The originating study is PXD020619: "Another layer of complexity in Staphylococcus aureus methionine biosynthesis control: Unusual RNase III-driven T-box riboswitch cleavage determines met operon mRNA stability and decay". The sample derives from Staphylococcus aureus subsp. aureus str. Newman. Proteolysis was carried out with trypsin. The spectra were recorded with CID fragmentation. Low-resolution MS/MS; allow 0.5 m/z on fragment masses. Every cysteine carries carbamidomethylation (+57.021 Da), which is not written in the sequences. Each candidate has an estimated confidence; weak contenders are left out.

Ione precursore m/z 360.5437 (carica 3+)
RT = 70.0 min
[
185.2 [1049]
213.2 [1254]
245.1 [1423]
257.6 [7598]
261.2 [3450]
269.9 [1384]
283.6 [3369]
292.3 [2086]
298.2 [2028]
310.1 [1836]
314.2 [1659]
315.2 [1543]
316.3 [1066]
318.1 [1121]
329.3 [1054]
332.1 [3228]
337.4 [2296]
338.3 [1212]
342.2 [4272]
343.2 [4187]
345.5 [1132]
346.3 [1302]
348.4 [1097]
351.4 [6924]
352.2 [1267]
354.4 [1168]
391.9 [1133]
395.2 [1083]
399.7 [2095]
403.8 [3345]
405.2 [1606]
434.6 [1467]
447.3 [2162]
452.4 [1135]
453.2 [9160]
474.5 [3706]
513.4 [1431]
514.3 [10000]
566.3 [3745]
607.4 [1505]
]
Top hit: no peptide assigned
Neutral mass: 1078.609 Da